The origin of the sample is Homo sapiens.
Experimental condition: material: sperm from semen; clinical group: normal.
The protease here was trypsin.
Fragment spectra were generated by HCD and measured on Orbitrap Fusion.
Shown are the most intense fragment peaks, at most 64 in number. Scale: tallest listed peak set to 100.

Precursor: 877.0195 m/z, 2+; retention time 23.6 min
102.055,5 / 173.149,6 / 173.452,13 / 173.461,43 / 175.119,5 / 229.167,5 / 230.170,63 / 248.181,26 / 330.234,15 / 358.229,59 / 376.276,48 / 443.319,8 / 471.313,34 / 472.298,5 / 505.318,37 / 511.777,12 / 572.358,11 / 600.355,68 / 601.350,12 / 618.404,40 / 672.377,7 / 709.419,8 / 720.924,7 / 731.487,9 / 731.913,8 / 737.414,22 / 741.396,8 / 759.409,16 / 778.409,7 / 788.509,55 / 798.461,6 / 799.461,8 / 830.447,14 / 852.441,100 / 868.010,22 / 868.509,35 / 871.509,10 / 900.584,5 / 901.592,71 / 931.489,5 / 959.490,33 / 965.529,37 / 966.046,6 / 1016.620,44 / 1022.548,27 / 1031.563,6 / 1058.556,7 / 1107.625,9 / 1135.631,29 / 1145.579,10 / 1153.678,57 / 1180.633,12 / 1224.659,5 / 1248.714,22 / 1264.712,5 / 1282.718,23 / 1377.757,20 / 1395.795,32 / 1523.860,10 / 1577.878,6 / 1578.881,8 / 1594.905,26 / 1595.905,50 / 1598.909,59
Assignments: 376.276 y1 +K[TMT6plex], 505.318 y2 +E, 618.404 y3 +I, 731.487 y4 +I, 788.509 y5 +G, 901.592 y6 +I, 1016.620 y7 +D, 1153.678 y8 +H, 1282.718 y9 +E, 1395.795 y10 +L, 358.229 b1 +[TMT6plex]-Q, 471.313 b2 +L, 600.355 b3 +E, 737.414 b4 +H, 852.441 b5 +D, 965.529 b6 +I, 1022.548 b7 +G, 511.777 b7^2, 1135.631 b8 +I, 1248.714 b9 +I, 1377.757 b10 +E, 1264.712 y9-18, 330.234 a1, 443.319 a2, 572.358 a3, 709.419 a4, 868.010 parent-18^2, 868.509 parent-17^2, 102.055 imm E, 230.170 whole tag
Suggested sequence: [TMT6plex]-QLEHDIGIIEK[TMT6plex]
Certainty: 0.99
PTMs: a TMT 6/10/11-plex tag on the N-terminus and a TMT 6/10/11-plex tag on K11; Formula: C73[13C]8H135N17[15N]2O23; Monoisotopic mass: 1752.0187 Da; Precursor mass error: +3.3 ppm; Backbone bonds with an ion: 10 of 10; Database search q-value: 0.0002; Source protein: Enkurin (ENKUR, Q8TC29); Species: Homo sapiens; Precursor neutral mass: 1752.024 Da; Order not fixed by the main ion series: none